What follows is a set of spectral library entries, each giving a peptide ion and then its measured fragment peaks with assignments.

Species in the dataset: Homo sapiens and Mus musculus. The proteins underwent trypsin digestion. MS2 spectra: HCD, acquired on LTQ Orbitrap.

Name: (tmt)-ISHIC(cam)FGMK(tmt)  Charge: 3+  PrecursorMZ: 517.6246
110.071(0.920) <H immonium>;
120.081(0.145) <F immonium>;
133.043(0.052) <C(cam) immonium>;
173.128(0.094);
173.149(0.028);
175.118(0.028);
176.159(0.025);
178.346(0.052);
178.352(0.038);
179.092(0.048);
188.159(0.030);
201.123(0.031);
207.087(0.028);
225.098(0.062);
230.170(0.562) <whole tag>;
248.180(0.034);
261.173(0.029);
270.178(0.249);
280.111(0.077);
284.176(0.131) <b3²⁺>;
285.134(0.026);
315.259(0.048) <a1>;
343.254(0.088) <b1>;
357.718(0.025);
365.127(0.035) <C(cam)FG internal>;
365.715(0.072);
375.229(0.071);
376.275(0.498) <y1>;
379.712(0.162);
400.226(0.074);
406.735(0.026);
409.231(0.053);
412.275(0.046) <b2-H2O>;
414.223(0.207);
420.733(0.032) <b5²⁺>;
423.228(0.165);
430.286(0.275) <b2>;
446.296(0.161);
456.767(0.128);
473.328(0.031);
474.291(0.524);
487.307(0.026);
489.359(0.036);
505.317(0.152);
507.315(0.081) <y2>;
511.627(0.027);
539.350(0.158) <a3>;
549.334(0.073) <b3-H2O>;
564.337(0.292) <y3>;
567.344(0.496) <b3>;
574.338(0.035);
592.349(0.577);
593.361(0.441);
621.359(1.000);
680.427(0.060) <b4>;
705.433(0.213);
711.404(0.206) <y4>;
730.423(0.042);
758.418(0.047);
774.454(0.041);
792.464(0.241);
871.434(0.146) <y5>;
876.553(0.050);
879.560(0.033)
Est. probability: 0.99

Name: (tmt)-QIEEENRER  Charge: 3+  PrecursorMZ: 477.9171
110.071(0.059);
112.087(0.108) <R-NH3 immonium>;
136.076(0.100);
158.092(0.090) <y1-NH3>;
171.076(0.085);
173.083(0.110);
173.149(0.053);
175.119(0.620) <y1>;
178.348(0.073);
197.128(0.069);
202.103(0.073);
203.113(0.164);
204.110(0.050);
222.162(0.069);
230.170(0.329) <whole tag>;
241.082(0.084);
247.196(0.063);
254.124(0.065);
269.124(0.060);
279.143(0.113) <y4-NH3²⁺>;
286.151(0.074) <y2-H2O>;
287.134(0.054) <y2-NH3>;
287.656(0.434) <y4²⁺>;
304.161(0.150) <y2>;
330.234(0.206) <a1>;
352.177(0.149) <y5²⁺>;
358.228(1.000) <b1>;
414.246(0.101);
416.698(0.154) <y6²⁺>;
418.204(0.067);
428.749(0.072);
443.236(0.086) <y3-NH3>;
443.318(0.114) <a2>;
471.312(0.488) <b2>;
537.762(0.120) <y8²⁺>;
540.252(0.061);
557.278(0.216) <y4-NH3>;
564.795(0.061) <b7²⁺>;
572.288(0.096);
572.359(0.076) <a3>;
574.304(0.052) <y4>;
593.278(0.054);
600.354(0.379) <b3>;
615.319(0.059);
630.301(0.071);
637.809(0.062);
638.315(0.187);
638.815(0.275);
643.315(0.057);
668.312(0.063);
686.320(0.160) <y5-NH3>;
701.402(0.076) <a4>;
729.397(0.209) <b4>;
772.358(0.077);
797.352(0.067);
815.363(0.184) <y6-NH3>;
858.439(0.083) <b5>;
901.399(0.089);
926.394(0.071);
944.405(0.195) <y7-NH3>;
1014.483(0.065);
1057.489(0.153) <y8-NH3>;
1074.514(0.075) <y8>;
1120.518(0.050)
Est. probability: 0.99

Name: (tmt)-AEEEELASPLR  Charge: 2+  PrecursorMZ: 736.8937
110.071(0.323);
147.695(0.092);
147.702(0.067);
158.092(0.125) <y1-NH3>;
175.119(0.692) <y1>;
178.345(0.089);
178.352(0.122);
183.149(0.238);
185.092(0.074);
186.153(0.065);
188.159(0.096);
211.144(0.142);
230.170(1.000) <whole tag>;
230.176(0.101);
241.081(0.102);
259.092(0.182);
271.176(0.154) <y2-NH3>;
273.212(0.139) <a1>;
301.207(0.152) <b1>;
331.217(0.076);
354.715(0.169);
359.212(0.224);
368.229(0.367) <y3-NH3>;
370.124(0.064);
376.275(0.184);
385.255(0.133) <y3>;
402.255(0.109) <a2>;
430.250(0.212) <b2>;
444.301(0.084);
455.261(0.086) <y4-NH3>;
472.295(0.343);
504.334(0.242);
531.299(0.101) <a3>;
543.370(0.069);
559.293(0.174) <b3>;
571.364(0.560);
617.417(0.062);
656.407(0.136) <y6>;
657.410(0.147);
660.341(0.104) <a4>;
688.335(0.260) <b4>;
708.422(0.162);
785.450(0.090) <y7>;
786.452(0.129);
789.382(0.169) <a5>;
817.377(0.602) <b5>;
818.380(0.666);
903.470(0.070);
914.492(0.080) <y8>;
915.494(0.142);
930.462(0.187) <b6>;
931.463(0.295);
1001.497(0.111) <b7>;
1002.501(0.216);
1044.536(0.141);
1071.520(0.104);
1089.531(0.124);
1173.580(0.129);
1244.615(0.172);
1298.628(0.171);
1301.635(0.074);
1315.651(0.468);
1318.660(0.154);
1319.658(0.218)
Est. probability: 0.99